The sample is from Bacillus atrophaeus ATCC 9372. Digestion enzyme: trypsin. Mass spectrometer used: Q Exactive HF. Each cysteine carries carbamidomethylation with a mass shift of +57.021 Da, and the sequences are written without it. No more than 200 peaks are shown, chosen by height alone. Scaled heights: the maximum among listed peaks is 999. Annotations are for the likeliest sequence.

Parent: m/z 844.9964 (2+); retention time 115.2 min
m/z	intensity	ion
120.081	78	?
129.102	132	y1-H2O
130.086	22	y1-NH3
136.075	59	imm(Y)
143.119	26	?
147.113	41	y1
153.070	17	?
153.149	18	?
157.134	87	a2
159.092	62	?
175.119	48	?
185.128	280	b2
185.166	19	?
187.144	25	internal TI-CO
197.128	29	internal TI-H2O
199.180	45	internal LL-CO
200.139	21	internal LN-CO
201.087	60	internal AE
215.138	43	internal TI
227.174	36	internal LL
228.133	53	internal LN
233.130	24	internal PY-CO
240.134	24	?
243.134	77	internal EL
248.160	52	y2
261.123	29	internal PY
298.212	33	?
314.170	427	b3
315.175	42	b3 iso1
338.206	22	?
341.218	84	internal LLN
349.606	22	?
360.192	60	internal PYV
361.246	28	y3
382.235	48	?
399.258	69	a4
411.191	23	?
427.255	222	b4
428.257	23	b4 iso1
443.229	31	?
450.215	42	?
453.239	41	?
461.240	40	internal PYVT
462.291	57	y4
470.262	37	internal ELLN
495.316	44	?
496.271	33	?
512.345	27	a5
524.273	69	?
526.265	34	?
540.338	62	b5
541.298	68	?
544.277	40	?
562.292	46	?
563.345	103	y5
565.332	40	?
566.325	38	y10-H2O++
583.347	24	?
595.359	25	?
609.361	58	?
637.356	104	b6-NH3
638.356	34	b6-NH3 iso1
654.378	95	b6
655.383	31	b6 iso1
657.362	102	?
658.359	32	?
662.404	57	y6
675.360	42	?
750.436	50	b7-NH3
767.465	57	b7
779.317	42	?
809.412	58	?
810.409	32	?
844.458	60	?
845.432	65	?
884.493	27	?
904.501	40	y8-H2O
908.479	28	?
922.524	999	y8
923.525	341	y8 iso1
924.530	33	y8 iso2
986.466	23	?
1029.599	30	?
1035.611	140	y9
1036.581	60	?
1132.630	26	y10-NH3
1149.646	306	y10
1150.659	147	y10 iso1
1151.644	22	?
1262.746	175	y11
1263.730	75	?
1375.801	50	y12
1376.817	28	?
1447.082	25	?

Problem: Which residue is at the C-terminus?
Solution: Lysine, written K.

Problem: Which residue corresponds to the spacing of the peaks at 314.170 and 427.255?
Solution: The observed gap, 113.085, agrees with the residue mass of leucine or isoleucine (L/I), 113.084.

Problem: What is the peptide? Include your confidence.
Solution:
1. LAELLNIPYVTTITK (99%)